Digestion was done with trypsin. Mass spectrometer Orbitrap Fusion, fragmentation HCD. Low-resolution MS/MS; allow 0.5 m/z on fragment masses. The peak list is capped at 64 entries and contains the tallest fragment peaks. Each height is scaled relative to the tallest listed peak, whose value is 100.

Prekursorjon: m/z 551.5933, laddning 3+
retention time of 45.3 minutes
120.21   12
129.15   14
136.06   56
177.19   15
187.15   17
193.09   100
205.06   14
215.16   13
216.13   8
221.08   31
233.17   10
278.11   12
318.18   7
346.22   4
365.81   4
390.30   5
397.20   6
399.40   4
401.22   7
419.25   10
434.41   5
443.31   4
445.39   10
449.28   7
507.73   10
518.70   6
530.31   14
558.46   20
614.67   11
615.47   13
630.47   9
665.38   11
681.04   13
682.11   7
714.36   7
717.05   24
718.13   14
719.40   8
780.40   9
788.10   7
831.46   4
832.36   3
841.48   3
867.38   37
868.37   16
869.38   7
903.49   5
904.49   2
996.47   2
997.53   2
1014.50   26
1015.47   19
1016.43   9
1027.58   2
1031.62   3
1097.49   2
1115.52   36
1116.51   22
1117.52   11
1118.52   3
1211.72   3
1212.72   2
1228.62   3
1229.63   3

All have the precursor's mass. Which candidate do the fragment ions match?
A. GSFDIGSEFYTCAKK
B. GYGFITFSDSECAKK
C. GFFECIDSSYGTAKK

B fits best.

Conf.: very strong, 99%
Fragment matches: y3 +AKK at 346.22, y4 +C at 449.28, y6 +SE at 665.38, y7 +D at 780.40, y8 +S at 867.38, y8^2 at 434.41, y9 +F at 1014.50, y9^2 at 507.73, y10 +T at 1115.52, y10^2 at 558.46, y11 +I at 1228.62, y11^2 at 614.67, y13^2 +GF at 717.05, b2 +GY at 221.08, b3 +G at 278.11, y1-H2O at 129.15, y9-H2O at 996.47, y10-H2O at 1097.49, b13-H2O^2 at 681.04, a2 at 193.09, a4 at 397.20, imm. F at 120.21, imm. Y at 136.06, y8 M+1 at 868.37, y9 M+1 at 1015.47, y10 M+1 at 1116.51